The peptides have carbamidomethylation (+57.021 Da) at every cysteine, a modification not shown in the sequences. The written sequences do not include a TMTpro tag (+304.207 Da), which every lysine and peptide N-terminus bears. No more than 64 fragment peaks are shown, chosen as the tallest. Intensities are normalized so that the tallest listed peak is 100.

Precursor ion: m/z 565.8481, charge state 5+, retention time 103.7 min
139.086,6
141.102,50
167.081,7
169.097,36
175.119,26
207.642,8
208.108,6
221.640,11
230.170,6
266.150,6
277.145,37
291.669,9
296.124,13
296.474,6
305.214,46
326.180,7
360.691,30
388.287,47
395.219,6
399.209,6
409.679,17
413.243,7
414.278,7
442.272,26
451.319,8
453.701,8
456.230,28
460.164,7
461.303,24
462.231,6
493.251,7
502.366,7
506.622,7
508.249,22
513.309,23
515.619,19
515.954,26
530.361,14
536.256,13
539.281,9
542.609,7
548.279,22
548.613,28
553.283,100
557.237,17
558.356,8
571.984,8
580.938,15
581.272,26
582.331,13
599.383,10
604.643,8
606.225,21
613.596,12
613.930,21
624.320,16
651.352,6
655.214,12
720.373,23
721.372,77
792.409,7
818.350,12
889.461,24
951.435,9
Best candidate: HAS[Phospho]S[Phospho]S[Phospho]PES[Phospho]PKPAPAPGSHR (high, 98%)
Precursor error: +0.2 ppm; Explained intensity: 43%; Bonds covered: 11 of 18; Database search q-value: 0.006; From protein: Serine/arginine repetitive matrix protein 2 (SRRM2, Q9UQ35); Protein positions: 433-451; Observed mass: 2824.204 Da
Fragment matches:
y1	175.119
b1 2+	221.640
int. PAP	266.150
y5 2+	277.145
b3-H3PO4 2+	291.669
intact tag	305.214
y3	399.209
a1	414.278
b1	442.272
y4	456.230
b2	513.309
y5-NH3	536.256
y5	553.283
b3-H3PO4	582.331
y14 3+	604.643
y6	624.320
b8-H3PO4 2+	655.214
y7	721.372
y8	792.409
y9	889.461

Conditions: The sample is from Homo sapiens. Sample conditions: method: TMTpro 18-plex, Orbitrap HCD MS2. Digest: trypsin. Fragmented using HCD.